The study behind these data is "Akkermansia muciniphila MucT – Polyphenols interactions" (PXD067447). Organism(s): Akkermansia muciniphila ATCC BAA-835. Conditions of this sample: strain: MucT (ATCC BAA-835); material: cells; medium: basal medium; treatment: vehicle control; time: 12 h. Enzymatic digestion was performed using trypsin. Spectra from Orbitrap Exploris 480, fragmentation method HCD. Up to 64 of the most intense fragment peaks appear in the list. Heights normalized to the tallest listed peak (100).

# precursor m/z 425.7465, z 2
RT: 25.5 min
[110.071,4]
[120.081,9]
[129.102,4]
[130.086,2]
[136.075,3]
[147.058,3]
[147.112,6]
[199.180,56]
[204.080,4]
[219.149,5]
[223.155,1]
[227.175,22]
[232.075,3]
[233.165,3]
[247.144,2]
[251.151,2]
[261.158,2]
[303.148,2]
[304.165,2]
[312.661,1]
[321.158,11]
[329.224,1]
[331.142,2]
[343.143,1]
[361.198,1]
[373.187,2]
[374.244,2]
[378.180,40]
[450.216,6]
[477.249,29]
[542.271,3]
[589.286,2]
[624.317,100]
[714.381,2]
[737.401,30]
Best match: ILFVGC[Propionamide]K - fairly confident
Molecular formula: C40H67N9O9S; Mass error: +0.2 ppm; Intensity explained: 91%; Cleavages seen: 6 of 6; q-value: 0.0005; Source protein: Small ribosomal subunit protein uS2 (rpsB, B2UPX6); Location: 67-73; Taxon: Akkermansia muciniphila; Measured neutral mass: 849.478 Da
Ion assignments:
[110.071,4] n/a
[120.081,9] Imm-F
[129.102,4] y1-H2O+
[130.086,2] y1-NH3+
[136.075,3] n/a
[147.058,3] n/a
[147.112,6] y1+
[199.180,56] a2+
[204.080,4] int GC[Propionamide]-CO
[219.149,5] int FV-CO
[223.155,1] n/a
[227.175,22] b2+
[232.075,3] int GC[Propionamide]
[233.165,3] int LF-CO
[247.144,2] int FV
[251.151,2] n/a
[261.158,2] int LF
[303.148,2] y2-H2O+
[304.165,2] int FVG
[312.661,1] y5++
[321.158,11] y2+
[329.224,1] n/a
[331.142,2] int VGC[Propionamide]
[343.143,1] n/a
[361.198,1] n/a
[373.187,2] n/a
[374.244,2] b3+
[378.180,40] y3+
[450.216,6] n/a
[477.249,29] y4+
[542.271,3] n/a
[589.286,2] n/a
[624.317,100] y5+
[714.381,2] n/a
[737.401,30] y6+